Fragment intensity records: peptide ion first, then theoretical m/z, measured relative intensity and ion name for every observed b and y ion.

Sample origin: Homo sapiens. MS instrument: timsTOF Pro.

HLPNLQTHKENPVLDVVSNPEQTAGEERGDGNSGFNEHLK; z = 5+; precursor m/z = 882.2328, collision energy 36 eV
251.150 434 b2
397.256 234 y3
462.246 475 b4
466.235 475 y8^2
471.251 358 b8^2
526.298 999 y4
703.389 517 b6
754.902 675 b13^2
811.444 579 b14^2
868.958 634 b15^2
873.396 448 y16^2
908.914 655 y17^2
918.492 434 b16^2
959.438 420 y18^2
968.026 503 b17^2
1011.542 896 b18^2
1023.467 503 y19^2
1068.563 696 b19^2
1087.989 834 y20^2
1136.515 551 y21^2
1193.536 668 y22^2
1237.052 158 y23^2
1286.587 331 y24^2

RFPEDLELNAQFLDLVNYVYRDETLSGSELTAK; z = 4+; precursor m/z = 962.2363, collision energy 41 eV
432.282 178 y4
444.217 549 b7^2
453.251 513 y9^2
500.759 361 b8^2
530.272 335 b4
557.780 502 b9^2
561.324 398 y5
568.296 293 y11^2
593.299 497 b10^2
645.299 518 b5
648.356 434 y6
657.328 366 b11^2
703.860 293 y13^2
705.378 842 y7
730.862 664 b12^2
758.383 580 b6
785.391 387 y14^2
787.404 507 b13^2
792.410 350 y8
834.926 486 y15^2
844.918 434 b14^2
887.426 999 b7
901.460 513 b15^2
916.457 398 y16^2
973.479 366 y17^2
1000.510 340 b8
1008.015 502 b17^2
1023.013 539 y18^2
1114.553 424 b9
1137.068 790 y20^2
1185.590 115 b10
1193.610 293 y21^2
1267.145 507 y22^2
1313.648 246 b11
1366.693 220 y24^2
1406.712 398 y13
1460.717 392 b12
1527.764 267 b25^2

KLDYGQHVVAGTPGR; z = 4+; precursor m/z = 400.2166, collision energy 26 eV
232.140 395 y2
289.153 214 b5^2
329.188 502 y7^2
329.193 999 y3
353.182 42 b6^2
357.213 530 b3
421.711 762 b7^2
471.246 469 b8^2
487.262 437 y5
520.277 381 b4
577.298 274 b5
705.357 488 b6
842.416 483 b7

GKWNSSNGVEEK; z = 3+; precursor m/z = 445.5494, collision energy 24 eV
276.155 345 y2
338.169 699 y6^2
372.203 409 b3
405.198 295 y3
416.191 595 b8^2
425.201 413 y8^2
482.223 586 y9^2
486.246 281 b4
504.266 272 y4
561.288 999 y5
573.278 400 b5
594.768 195 b11^2
660.310 204 b6
675.331 223 y6
762.363 245 y7
831.374 204 b8

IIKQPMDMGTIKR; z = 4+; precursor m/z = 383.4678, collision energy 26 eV
416.298 999 y3
476.241 421 y8^2
574.367 843 y5
820.435 780 y7
951.475 500 y8

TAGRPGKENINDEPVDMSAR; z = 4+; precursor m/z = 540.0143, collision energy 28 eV
246.156 315 y2
333.188 342 y3
334.696 999 b7^2
386.215 352 b4
388.192 526 y7^2
464.229 641 y4
483.267 405 b5
510.227 347 y9^2
579.255 579 y5
623.790 252 y11^2
627.315 605 b12^2
668.384 268 b7
678.324 373 y6
680.812 762 y12^2
691.837 710 b13^2
775.377 205 y7
797.426 195 b8
847.411 421 b16^2
911.469 279 b9

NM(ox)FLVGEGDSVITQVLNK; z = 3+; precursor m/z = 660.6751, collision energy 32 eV
301.187 327 y5^2
374.240 318 y3
408.253 138 y7^2
409.154 272 b3
522.238 428 b4
601.367 336 y5
621.307 359 b5
678.328 322 b6
702.414 589 y6
807.371 350 b7
815.499 999 y7
864.392 290 b8
914.567 170 y8
979.419 295 b9
1066.451 221 b10
1165.519 267 b11

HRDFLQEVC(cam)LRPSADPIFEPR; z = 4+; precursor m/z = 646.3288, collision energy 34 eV
272.172 197 y2
274.645 120 y4^2
278.635 98 b4^2
294.167 85 b2
335.177 145 b5^2
379.713 111 y6^2
399.206 434 b6^2
401.214 53 y3
409.194 388 b3
437.227 75 y7^2
463.728 331 b7^2
513.262 102 b8^2
548.283 999 y4
556.263 311 b4
593.277 147 b9^2
642.838 78 y11^2
661.367 230 y5
669.347 382 b5
699.380 96 y12^2
727.870 130 b11^2
758.420 559 y6
779.396 421 y13^2
797.405 103 b6
819.912 109 b13^2
828.930 198 y14^2
855.431 56 b14^2
873.446 41 y7
893.451 226 y15^2
912.944 540 b15^2
926.448 117 b7
944.484 50 y8
957.481 184 y16^2
961.471 90 b16^2
1014.023 85 y17^2
1018.013 75 b17^2
1025.516 37 b8
1031.516 54 y9
1091.547 70 b18^2
1128.568 55 y10
1185.547 38 b9
1284.670 42 y11

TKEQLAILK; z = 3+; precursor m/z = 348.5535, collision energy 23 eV
300.671 999 b5^2
359.193 572 b3
373.281 846 y3
444.318 604 y4
487.251 959 b4
600.335 878 b5
671.372 532 b6
784.456 677 b7